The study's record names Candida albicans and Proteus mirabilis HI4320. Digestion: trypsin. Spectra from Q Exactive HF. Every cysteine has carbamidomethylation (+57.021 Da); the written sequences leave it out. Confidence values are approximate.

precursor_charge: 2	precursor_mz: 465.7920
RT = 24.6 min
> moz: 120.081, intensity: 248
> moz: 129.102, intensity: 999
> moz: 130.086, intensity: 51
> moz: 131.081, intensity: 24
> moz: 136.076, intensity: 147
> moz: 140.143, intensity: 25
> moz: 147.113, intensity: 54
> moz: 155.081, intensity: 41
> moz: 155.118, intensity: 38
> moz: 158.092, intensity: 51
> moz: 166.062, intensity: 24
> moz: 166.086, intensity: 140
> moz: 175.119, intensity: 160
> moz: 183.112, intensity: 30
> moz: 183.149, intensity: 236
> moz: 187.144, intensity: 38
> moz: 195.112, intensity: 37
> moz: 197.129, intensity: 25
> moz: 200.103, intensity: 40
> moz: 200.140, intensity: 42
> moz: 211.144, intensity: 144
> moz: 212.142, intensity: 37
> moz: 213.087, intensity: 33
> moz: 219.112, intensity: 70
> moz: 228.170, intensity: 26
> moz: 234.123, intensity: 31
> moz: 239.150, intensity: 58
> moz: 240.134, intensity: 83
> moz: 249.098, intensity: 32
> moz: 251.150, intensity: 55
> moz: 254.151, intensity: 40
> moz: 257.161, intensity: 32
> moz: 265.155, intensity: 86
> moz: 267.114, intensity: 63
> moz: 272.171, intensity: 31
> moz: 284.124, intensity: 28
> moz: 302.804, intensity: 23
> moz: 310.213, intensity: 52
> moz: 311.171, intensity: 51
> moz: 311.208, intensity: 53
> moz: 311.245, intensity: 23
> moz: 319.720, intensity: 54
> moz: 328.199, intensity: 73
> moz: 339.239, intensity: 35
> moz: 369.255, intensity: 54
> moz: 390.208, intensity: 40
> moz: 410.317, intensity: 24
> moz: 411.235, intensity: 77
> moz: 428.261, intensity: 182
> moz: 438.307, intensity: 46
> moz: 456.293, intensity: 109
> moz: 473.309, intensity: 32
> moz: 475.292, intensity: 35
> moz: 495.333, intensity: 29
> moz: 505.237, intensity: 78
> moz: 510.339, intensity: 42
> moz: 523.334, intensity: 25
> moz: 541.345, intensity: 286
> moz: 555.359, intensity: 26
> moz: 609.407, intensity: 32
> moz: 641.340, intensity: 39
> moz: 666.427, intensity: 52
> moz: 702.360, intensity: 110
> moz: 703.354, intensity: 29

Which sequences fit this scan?
KAQKPIVF (highly likely, 95%)

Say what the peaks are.
F immonium at 120.081 | y1 at 166.086 | b4 at 456.293 | y2 at 265.155 | b3 at 328.199 | b6 at 666.427 | b3-NH3 at 311.171 | b2 at 200.140 | y4 at 475.292 | b2-NH3 at 183.112

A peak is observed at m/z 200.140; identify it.
m/z 200.140 is due to b2, that is, the first 2 residues (KA), charge 1+.